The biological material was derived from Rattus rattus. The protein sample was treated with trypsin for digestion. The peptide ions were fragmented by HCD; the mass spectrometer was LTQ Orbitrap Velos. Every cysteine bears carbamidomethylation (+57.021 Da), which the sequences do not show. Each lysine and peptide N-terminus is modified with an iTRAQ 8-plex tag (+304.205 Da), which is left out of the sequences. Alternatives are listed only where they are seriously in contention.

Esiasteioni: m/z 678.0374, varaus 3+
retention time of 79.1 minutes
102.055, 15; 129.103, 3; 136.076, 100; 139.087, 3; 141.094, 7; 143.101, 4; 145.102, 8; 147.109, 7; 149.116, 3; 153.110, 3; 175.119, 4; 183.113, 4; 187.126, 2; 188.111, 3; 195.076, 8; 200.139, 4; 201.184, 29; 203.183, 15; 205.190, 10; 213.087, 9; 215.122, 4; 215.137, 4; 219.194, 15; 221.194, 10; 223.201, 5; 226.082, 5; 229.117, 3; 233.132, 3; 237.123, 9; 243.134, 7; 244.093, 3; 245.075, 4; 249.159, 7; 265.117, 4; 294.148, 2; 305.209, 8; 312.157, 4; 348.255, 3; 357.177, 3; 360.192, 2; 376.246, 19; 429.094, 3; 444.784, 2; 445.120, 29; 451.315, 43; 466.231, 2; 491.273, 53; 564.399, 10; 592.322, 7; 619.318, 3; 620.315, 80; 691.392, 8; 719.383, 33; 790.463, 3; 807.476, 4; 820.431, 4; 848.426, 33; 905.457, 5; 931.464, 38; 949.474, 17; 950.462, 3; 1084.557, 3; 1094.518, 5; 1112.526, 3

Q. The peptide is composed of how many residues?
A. The peptide has 12 residues.

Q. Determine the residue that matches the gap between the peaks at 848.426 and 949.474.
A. gap=101.048; residue=threonine (T); residue mass=101.048

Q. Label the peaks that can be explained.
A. 451.315: y1, 564.399: y2, 807.476: y4, 376.246: b1, 491.273: b2, 620.315: b3, 719.383: b4, 848.426: b5, 949.474: b6, 1112.526: b7, 790.463: y4-NH3, 931.464: b6-H2O, 1094.518: b7-H2O, 348.255: a1, 592.322: a3, 691.392: a4, 820.431: a5, 215.137: int(LE-CO), 226.082: int(EN-H2O), 229.117: int(EV), 237.123: int(TY-CO), 243.134: int(LE), 244.093: int(EN), 245.075: int(DE), 265.117: int(TY), 357.177: int(LEN), 102.055: imm(E), 136.076: imm(Y), 305.209: tag ion, 950.462: b6 isotope

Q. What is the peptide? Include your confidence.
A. ADEVETYLENLK, high